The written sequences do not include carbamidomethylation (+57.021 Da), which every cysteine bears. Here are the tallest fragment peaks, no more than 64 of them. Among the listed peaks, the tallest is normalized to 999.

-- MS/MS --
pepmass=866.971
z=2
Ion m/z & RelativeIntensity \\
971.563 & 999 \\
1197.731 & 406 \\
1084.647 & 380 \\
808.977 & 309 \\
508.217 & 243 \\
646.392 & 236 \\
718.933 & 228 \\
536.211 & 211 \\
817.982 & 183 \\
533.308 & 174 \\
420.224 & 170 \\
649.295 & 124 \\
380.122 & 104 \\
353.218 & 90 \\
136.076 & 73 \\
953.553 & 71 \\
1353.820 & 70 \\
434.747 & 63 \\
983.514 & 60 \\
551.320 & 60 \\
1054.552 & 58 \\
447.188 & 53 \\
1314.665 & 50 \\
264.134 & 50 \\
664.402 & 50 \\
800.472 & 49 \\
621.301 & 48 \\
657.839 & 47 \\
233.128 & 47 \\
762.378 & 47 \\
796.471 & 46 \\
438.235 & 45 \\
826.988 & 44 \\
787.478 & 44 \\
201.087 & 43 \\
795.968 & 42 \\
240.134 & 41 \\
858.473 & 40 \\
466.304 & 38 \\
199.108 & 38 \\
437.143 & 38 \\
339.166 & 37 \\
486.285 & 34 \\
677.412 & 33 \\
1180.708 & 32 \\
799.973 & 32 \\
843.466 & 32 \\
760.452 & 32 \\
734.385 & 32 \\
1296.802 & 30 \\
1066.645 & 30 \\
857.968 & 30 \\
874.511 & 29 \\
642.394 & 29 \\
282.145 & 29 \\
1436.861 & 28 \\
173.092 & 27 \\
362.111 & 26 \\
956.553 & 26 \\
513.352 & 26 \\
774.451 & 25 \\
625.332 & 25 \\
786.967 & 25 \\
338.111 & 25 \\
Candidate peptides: {"PTT[+79.9663]GVILPSGNTLRVK": 0.99}
Chemical formula: C73H130N21O25P | Monoisotopic mass: 1731.9284 Da | Intensity explained: 65% | Backbone bonds with an ion: 8 of 15 | Observed mass: 1731.927 Da | Order not shown by the fragments: P1-T2, G10-K16
Assigned peaks:
* 787.478 = y7
* 874.511 = y8
* 971.563 = y9
* 486.285 = y9^2+
* 1084.647 = y10
* 1197.731 = y11
* 1296.802 = y12
* 1353.820 = y13
* 677.412 = y13^2+
* 199.108 = b2
* 380.122 = b3
* 437.143 = b4
* 536.211 = b5
* 649.295 = b6
* 762.378 = b7
* 953.553 = y9-H2O
* 1066.645 = y10-H2O
* 1180.708 = y11-NH3
* 1436.861 = y14-H3PO4
* 718.933 = y14-H3PO4^2+
* 282.145 = b3-H3PO4
* 362.111 = b3-H2O
* 339.166 = b4-H3PO4
* 438.235 = b5-H3PO4
* 551.320 = b6-H3PO4
* 664.402 = b7-H3PO4
* 508.217 = a5
* 621.301 = a6
* 734.385 = a7
* 817.982 = prec-H3PO4^2+
* 857.968 = prec-H2O^2+
* 338.111 = internal-T[+79.9663]GV
* 858.473 = prec-H2O^2+ M+1

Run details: The sample consists of synthetic peptides.